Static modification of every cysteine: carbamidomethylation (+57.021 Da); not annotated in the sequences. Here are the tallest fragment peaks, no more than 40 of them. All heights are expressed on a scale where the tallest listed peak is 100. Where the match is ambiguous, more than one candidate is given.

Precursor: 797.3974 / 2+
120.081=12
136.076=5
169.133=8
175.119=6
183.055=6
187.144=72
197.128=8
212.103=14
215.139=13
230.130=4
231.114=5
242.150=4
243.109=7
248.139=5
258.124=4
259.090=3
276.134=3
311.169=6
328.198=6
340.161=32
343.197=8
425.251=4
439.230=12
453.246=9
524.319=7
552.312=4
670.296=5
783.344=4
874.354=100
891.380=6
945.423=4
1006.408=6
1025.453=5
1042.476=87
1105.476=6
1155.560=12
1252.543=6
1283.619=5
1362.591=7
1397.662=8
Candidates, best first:
1. VPNQLPFQTSFCR - confident, 99%
Mods: only the fixed ones; Formula: C71H108N20O20S; Precursor mass error: +2.1 ppm; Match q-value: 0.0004; Neutral mass: 1592.780 Da
Fragment matches: 1042.476 = y8 | 340.161 = internal-PNQ | 120.081 = imm F | 1155.560 = y9 | 439.230 = b4 | 453.246 = internal-PNQL | 169.133 = a2 | 1397.662 = y11 | 197.128 = b2 | 524.319 = a5 | 311.169 = b3 | 175.119 = y1 | 670.296 = y5 | 1025.453 = y8-NH3 | 1283.619 = y10 | 945.423 = y7 | 552.312 = b5

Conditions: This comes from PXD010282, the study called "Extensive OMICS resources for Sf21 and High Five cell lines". Species listed for the study: Spodoptera frugiperda and Trichoplusia ni. Sample conditions: strain: Sf21; material: cells; extract: tryptic peptides, high pH reversed-phase prefractionated; method: MaxQuant Andromeda peak list, HCD FTMS. The digestion used trypsin. Processing: isotope clusters collapsed and converted to charge 1; other peaks left as measured.